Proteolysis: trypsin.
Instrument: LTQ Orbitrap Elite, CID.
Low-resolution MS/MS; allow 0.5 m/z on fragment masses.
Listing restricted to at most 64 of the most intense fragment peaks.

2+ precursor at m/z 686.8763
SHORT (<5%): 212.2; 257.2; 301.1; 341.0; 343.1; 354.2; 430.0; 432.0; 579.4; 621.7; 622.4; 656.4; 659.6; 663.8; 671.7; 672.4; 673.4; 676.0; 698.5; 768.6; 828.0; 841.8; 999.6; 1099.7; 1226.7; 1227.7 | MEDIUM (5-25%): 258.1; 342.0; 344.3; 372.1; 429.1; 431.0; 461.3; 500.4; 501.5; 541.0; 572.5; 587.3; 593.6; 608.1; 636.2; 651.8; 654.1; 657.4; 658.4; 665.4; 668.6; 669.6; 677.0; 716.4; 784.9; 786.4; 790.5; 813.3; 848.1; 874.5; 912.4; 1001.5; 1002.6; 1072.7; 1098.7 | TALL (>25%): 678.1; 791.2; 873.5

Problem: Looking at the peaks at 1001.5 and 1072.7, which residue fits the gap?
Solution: Gap of 71.2 observed, consistent with residue mass 71.0 for alanine (A).

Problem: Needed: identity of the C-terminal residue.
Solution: Lysine, written K.

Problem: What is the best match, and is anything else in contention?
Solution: ASAAAKSEPVSVQK
Certainty: 0.99

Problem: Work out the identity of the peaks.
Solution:
m/z 212.2: b3-H2O
m/z 257.2: y2-H2O
m/z 258.1: y2-NH3
m/z 301.1: b4
m/z 354.2: b5-H2O
m/z 372.1: b5
m/z 461.3: y4
m/z 500.4: b6
m/z 572.5: y11²⁺
m/z 587.3: b7
m/z 608.1: y12²⁺
m/z 657.4: y6
m/z 658.4: y6 M+1
m/z 678.1: parent-H2O²⁺
m/z 698.5: b8-H2O
m/z 716.4: b8
m/z 786.4: y7
m/z 813.3: b9
m/z 873.5: y8
m/z 874.5: y8 M+1
m/z 912.4: b10
m/z 999.6: b11
m/z 1001.5: y9
m/z 1002.6: y9 M+1
m/z 1072.7: y10
m/z 1098.7: b12
m/z 1099.7: b12 M+1
m/z 1226.7: b13
m/z 1227.7: b13 M+1

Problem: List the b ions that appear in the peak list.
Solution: b4, b5, b6, b7, b8, b9, b10, b11, b12 and b13.

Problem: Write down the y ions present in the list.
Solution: y4, y6, y7, y8, y9, y10, y11 and y12.

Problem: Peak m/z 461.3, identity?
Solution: Identity of m/z 461.3: y4 - the last 4 residues (SVQK), charge 1+.